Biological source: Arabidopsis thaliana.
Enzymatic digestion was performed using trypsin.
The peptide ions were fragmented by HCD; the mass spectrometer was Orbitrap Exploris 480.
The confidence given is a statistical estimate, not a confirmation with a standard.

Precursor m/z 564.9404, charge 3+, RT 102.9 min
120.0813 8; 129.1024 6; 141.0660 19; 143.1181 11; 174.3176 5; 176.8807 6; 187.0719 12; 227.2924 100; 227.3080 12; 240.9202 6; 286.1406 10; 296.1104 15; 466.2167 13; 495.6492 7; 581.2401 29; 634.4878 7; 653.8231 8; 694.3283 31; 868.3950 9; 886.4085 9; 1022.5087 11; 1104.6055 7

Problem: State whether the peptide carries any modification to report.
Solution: Yes. Mods: methylthio (MMTS) blocking on C14.

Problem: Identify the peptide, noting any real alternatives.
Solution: ADSIHFNTLIDGLC[+45.9877]K - near certain, 99%

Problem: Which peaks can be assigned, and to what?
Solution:
y2 +C[+45.9877]K 296.11
y4 +GL 466.22
y5 +D 581.24
y6 +I 694.33
y9 +NTL 1022.51
y11²⁺ +HF 653.82
b2 +AD 187.07
b8 886.41
y1-H2O 129.10
b8-H2O 868.40
int(IDG) 286.14
immonium F 120.08

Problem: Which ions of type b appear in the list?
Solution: b2 and b8.